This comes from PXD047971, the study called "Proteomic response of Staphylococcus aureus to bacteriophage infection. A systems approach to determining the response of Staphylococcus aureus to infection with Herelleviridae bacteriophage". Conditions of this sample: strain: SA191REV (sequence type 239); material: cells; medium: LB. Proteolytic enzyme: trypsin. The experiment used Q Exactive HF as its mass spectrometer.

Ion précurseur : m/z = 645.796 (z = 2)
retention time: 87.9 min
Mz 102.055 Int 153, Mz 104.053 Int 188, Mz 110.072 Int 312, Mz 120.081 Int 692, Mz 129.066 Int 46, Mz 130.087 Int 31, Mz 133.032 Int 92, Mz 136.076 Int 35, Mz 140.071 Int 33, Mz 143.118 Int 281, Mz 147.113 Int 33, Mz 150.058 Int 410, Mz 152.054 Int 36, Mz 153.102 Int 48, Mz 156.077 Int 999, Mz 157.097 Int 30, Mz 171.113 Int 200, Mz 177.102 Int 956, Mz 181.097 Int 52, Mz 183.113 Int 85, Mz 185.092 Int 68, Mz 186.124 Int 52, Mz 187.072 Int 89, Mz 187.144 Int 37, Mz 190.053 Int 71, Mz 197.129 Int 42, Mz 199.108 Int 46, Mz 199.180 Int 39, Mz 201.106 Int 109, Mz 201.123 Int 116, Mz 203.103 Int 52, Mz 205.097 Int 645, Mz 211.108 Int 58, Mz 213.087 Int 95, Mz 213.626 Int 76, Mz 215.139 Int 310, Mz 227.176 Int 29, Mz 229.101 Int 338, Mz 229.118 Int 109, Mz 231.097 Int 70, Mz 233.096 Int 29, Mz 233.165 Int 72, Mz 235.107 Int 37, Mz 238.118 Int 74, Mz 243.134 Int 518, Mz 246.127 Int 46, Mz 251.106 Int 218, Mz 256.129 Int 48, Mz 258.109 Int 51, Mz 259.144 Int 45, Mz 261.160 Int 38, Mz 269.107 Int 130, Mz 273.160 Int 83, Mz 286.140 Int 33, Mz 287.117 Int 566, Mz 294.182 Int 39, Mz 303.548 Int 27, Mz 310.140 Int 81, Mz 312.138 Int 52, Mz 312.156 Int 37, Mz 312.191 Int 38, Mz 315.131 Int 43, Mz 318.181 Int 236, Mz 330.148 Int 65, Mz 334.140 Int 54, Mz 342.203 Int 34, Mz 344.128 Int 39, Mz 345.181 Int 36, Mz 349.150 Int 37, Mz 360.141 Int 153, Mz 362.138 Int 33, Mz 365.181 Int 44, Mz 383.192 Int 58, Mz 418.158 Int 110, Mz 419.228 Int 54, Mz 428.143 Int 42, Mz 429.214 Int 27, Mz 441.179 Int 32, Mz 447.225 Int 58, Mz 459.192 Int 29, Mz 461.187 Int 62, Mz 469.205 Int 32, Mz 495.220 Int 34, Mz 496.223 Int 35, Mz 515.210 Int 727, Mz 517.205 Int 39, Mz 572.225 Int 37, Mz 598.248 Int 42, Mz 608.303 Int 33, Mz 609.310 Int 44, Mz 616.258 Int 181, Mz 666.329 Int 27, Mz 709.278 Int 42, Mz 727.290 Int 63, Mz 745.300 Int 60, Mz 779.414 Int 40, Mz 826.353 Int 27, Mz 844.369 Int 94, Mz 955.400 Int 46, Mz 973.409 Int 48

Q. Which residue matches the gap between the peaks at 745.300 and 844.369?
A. Between the peaks lies a gap of 99.069, matching valine (V), for which the residue mass is 99.068.

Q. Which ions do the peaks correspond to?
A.
* 156.077 = y1 +H
* 287.117 = y2 +M
* 418.158 = y3 +M
* 515.210 = y4 +P
* 616.258 = y5 +T
* 745.300 = y6 +E
* 844.369 = y7 +V
* 973.409 = y8 +E
* 205.097 = b2 +GF
* 318.181 = b3 +L
* 447.225 = b4 +E
* 269.107 = y2-H2O
* 598.248 = y5-H2O
* 727.290 = y6-H2O
* 826.353 = y7-H2O
* 955.400 = y8-H2O
* 429.214 = b4-H2O
* 177.102 = a2
* 419.228 = a4
* 171.113 = int(TP-CO)
* 181.097 = int(TP-H2O)
* 199.108 = int(TP)
* 201.106 = int(PM-CO)
* 201.123 = int(EV-CO)
* 203.103 = int(ET-CO)
* 211.108 = int(EV-H2O)
* 213.087 = int(ET-H2O)
* 215.139 = int(LE-CO)
* 229.101 = int(PM)
* 229.118 = int(EV)
* 231.097 = int(ET)
* 233.165 = int(FL-CO)
* 243.134 = int(LE)
* 261.160 = int(FL)
* 312.138 = int(TPM-H2O)
* 330.148 = int(TPM)
* 342.203 = int(LEV)
* 360.141 = int(PMM)
* 459.192 = int(ETPM)
* 461.187 = int(TPMM)
* 102.055 = immonium E
* 104.053 = immonium M
* 110.072 = immonium H
* 120.081 = immonium F

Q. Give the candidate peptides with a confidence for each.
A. GFLEVETPMMH
How sure: 99%
Runners-up: -

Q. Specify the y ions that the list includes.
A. y1, y2, y3, y4, y5, y6, y7 and y8.